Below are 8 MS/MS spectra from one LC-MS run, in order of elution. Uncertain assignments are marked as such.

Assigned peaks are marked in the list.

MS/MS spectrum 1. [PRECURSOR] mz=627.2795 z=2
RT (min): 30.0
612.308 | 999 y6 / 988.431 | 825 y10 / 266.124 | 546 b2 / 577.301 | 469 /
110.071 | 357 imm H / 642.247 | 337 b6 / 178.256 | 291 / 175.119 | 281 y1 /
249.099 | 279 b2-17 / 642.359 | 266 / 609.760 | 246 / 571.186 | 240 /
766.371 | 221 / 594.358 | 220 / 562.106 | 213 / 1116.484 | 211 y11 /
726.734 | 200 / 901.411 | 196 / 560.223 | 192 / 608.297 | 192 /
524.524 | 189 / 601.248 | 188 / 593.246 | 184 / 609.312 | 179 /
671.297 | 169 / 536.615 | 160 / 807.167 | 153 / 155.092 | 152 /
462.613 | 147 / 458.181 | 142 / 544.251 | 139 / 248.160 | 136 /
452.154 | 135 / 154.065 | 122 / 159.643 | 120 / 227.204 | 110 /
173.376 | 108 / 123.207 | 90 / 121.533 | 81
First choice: HQSSSN[Deamidated]GPAPDR
Estimated probability: 85%
Runners-up: none in contention

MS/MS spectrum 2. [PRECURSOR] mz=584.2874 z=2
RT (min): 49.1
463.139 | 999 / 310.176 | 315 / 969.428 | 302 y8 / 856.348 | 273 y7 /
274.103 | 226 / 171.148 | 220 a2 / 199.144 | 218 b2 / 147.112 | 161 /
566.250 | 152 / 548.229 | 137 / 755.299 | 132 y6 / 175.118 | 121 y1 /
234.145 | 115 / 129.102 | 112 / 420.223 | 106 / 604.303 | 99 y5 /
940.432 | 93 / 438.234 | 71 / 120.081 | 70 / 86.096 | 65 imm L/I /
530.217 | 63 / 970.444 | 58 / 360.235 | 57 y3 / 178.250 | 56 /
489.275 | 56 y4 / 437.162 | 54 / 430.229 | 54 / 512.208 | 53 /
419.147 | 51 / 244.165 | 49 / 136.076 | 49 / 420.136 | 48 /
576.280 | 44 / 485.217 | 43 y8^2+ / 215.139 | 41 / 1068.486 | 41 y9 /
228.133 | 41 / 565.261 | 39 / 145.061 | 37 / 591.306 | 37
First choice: VVITC[+47.9847]DEGKR
Estimated probability: 40%
Runners-up: none in contention

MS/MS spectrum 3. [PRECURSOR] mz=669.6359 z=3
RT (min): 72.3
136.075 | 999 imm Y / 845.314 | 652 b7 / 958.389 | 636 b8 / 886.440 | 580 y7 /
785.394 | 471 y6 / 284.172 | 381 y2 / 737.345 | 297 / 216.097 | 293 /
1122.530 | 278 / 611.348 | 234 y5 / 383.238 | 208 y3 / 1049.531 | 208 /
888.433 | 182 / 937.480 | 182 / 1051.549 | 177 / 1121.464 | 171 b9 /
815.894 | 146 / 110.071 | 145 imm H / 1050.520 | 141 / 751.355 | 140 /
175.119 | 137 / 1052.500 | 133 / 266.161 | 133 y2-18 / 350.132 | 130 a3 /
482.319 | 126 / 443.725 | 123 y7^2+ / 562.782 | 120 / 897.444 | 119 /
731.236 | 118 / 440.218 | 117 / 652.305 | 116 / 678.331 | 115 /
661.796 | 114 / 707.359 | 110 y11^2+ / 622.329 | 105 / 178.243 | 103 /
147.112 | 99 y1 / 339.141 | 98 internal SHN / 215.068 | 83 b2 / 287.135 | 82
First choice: [+27.9949]-ADYESHNLYTC[+71.0371]EVVHK
Estimated probability: 20%
Runners-up: ADYES[+27.9949]HNLYTC[+71.0371]EVVHK 15%
These differ only in where the modification sits.

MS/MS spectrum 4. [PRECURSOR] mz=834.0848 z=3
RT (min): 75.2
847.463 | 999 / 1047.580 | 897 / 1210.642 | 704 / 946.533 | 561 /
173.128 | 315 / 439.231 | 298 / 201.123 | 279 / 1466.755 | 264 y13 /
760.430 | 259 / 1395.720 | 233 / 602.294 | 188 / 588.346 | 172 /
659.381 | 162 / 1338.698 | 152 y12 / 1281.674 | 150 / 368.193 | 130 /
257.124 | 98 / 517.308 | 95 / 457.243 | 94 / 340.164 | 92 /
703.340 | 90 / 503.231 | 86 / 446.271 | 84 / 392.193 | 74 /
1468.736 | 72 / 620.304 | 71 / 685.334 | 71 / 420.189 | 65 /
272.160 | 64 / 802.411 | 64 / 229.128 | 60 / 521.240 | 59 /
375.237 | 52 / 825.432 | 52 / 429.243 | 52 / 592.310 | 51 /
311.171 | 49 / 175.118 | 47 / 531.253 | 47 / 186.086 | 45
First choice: FTDAGDKPTTQIIDM[Oxidation]GPHEIGIK
Estimated probability: 55%
Runners-up: none in contention

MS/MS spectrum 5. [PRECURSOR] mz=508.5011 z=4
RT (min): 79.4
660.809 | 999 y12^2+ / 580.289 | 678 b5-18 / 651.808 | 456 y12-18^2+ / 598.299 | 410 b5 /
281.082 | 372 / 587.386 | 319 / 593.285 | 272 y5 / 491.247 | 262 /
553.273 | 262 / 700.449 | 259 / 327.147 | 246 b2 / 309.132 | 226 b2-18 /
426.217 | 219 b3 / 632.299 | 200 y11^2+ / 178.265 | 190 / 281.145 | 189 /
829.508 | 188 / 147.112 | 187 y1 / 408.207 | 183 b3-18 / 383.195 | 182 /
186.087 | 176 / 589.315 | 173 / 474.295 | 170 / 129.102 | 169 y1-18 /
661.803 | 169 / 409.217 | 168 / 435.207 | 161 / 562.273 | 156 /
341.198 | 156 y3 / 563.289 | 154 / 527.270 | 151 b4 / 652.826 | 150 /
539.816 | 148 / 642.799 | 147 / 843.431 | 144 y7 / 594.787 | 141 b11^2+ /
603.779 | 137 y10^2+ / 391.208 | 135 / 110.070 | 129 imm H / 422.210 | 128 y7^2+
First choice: [Acetyl]-FHVTALGGTFDHIHDGHK
Estimated probability: 90%
Runners-up: none in contention

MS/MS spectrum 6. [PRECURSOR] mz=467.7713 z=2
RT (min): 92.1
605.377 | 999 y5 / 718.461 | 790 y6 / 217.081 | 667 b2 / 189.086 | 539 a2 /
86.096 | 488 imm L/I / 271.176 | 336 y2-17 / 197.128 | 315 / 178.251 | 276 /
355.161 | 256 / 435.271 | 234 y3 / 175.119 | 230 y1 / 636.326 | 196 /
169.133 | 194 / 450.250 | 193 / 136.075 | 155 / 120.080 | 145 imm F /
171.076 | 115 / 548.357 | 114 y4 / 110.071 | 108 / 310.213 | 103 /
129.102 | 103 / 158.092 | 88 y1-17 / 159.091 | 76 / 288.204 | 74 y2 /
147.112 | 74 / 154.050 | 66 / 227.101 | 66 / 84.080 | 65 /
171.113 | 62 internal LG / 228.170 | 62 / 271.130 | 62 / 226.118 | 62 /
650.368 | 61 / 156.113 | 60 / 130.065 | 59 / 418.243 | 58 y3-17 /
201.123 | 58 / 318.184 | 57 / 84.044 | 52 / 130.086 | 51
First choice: DTLGLFLR
Estimated probability: 75%
Runners-up: SEIGIFLR 10%
Another sequence also explains some of the peaks.

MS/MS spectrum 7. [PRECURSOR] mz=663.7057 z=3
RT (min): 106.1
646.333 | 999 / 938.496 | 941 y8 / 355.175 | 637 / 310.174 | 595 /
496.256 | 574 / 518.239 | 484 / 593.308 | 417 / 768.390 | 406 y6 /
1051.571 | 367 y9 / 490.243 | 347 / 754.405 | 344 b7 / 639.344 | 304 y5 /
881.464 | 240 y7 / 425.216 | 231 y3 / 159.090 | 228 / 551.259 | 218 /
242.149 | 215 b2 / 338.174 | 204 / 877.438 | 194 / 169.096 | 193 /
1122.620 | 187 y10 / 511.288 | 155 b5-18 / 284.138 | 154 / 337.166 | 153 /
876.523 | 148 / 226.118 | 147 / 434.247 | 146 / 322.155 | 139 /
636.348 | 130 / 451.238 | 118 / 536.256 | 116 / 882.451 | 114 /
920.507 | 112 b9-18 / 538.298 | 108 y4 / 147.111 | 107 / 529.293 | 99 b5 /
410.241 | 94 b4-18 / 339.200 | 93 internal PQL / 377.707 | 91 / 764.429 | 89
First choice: LQSVTPQLALGLETLYSR
Estimated probability: 99%
Runners-up: none in contention

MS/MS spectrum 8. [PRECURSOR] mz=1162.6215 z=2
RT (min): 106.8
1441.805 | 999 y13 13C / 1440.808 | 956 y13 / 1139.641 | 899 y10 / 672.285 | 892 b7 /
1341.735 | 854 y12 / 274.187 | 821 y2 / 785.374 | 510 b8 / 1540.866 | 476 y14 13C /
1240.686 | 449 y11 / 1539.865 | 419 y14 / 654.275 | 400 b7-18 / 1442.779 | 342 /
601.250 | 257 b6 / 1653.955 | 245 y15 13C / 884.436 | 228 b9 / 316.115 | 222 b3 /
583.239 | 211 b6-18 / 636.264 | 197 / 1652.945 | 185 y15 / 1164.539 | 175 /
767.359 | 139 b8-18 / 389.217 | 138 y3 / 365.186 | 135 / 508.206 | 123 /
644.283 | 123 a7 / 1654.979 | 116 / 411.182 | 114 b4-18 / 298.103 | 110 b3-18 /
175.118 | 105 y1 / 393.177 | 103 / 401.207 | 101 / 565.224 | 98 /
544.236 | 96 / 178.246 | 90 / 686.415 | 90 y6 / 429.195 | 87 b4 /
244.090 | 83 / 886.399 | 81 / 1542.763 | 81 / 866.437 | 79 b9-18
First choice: [Acetyl]-ESGIDGALVVTTPQEVALLDVR
Estimated probability: 80%
Runners-up: none in contention

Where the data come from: Yeast (Saccharomyces cerevisiae) strains expressing HA-tagged Tom40 or a Tom40-18 variant were compared with a pdr5-deletion strain carrying the empty p426-ADH vector, four replicates each. The design likely probes proteins associated with the mitochondrial outer membrane translocase Tom40. Recorded for this sample: organism: Saccharomyces cerevisiae. Enzyme: trypsin. Fragmentation = HCD.